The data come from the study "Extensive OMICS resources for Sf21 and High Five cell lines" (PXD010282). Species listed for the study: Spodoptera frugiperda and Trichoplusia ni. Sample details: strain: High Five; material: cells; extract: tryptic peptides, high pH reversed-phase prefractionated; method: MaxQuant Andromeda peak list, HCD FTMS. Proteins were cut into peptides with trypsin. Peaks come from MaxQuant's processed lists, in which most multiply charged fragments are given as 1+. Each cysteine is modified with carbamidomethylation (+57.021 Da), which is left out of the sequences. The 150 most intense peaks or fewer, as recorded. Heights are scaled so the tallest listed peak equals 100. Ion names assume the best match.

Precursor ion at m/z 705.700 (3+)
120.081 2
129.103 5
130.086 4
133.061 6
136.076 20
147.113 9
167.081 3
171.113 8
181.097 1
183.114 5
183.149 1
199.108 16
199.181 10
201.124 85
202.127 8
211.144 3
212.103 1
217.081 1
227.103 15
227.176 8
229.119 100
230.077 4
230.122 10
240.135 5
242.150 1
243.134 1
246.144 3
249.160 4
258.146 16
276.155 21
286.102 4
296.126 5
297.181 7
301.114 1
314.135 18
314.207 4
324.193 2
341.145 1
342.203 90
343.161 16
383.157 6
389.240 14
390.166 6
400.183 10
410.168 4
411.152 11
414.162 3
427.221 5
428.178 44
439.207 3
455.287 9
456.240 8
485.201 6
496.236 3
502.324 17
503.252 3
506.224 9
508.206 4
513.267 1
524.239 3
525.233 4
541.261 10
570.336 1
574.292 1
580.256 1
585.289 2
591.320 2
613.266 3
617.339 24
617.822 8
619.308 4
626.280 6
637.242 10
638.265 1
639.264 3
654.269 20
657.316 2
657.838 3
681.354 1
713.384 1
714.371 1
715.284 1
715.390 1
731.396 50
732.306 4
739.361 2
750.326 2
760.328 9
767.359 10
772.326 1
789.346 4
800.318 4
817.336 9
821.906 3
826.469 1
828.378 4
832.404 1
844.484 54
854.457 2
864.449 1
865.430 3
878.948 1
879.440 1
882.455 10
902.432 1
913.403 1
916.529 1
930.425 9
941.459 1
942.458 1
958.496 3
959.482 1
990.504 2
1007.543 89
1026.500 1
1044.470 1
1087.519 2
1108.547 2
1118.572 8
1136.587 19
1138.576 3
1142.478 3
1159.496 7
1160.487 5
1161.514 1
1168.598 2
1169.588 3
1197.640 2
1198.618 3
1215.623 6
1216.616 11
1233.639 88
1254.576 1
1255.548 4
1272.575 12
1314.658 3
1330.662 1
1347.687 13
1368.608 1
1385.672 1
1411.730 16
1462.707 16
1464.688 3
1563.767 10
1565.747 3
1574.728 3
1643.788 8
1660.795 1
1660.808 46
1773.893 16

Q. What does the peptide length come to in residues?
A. Residue count: 18.

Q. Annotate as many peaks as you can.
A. [(147.113, "y1 +K"), (276.155, "y2 +E"), (389.240, "y3 +I"), (502.324, "y4 +L"), (731.396, "y6 +ND"), (844.484, "y7 +L"), (1007.543, "y8 +Y"), (1136.587, "y9 +E"), (1233.639, "y10 +P"), (1347.687, "y11 +N"), (1462.707, "y12 +D"), (1563.767, "y13 +T"), (1660.808, "y14 +P"), (1773.893, "y15 +L"), (229.119, "b2 +DL"), (342.203, "b3 +I"), (455.287, "b4 +L"), (882.455, "b8"), (1108.547, "b10 +PE"), (129.103, "y1-H2O"), (130.086, "y1-NH3"), (258.146, "y2-H2O"), (713.384, "y6-H2O"), (714.371, "y6-NH3"), (826.469, "y7-H2O"), (1118.572, "y9-H2O"), (1215.623, "y10-H2O"), (1216.616, "y10-NH3"), (1330.662, "y11-NH3"), (1643.788, "y14-NH3"), (821.906, "y14-H2O++"), (324.193, "b3-H2O"), (864.449, "b8-H2O"), (865.430, "b8-NH3"), (201.124, "a2"), (314.207, "a3"), (854.457, "a8"), (171.113, "int. PT-CO"), (181.097, "int. PT-H2O"), (183.149, "int. LP-CO"), (199.108, "int. PT"), (199.181, "int. LI-CO"), (211.144, "int. LP"), (212.103, "int. NP"), (217.081, "int. TD"), (227.103, "int. PE"), (227.176, "int. LI"), (230.077, "int. DN"), (243.134, "int. IE"), (296.126, "int. PTD-H2O"), (314.135, "int. PTD"), (341.145, "int. NPE"), (343.161, "int. LND"), (390.166, "int. PEY"), (427.221, "int. LPTD"), (428.178, "int. PTDN"), (503.252, "int. PEYL"), (506.224, "int. YLND"), (525.233, "int. PTDNP"), (136.076, "immonium Y"), (202.127, "a2 isotope"), (230.122, "b2 isotope")]

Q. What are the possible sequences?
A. DLILPTDNPEYLNDLIEK
Probability correct: 99%

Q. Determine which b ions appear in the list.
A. b2, b3, b4, b8 and b10.

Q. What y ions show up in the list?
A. y1, y2, y3, y4, y6, y7, y8, y9, y10, y11, y12, y13, y14 and y15.

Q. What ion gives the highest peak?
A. m/z 229.119, ion b2, the first 2 residues (DL), charge 1+.

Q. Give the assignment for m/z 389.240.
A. Identity of m/z 389.240: y3 - the last 3 residues (IEK), charge 1+.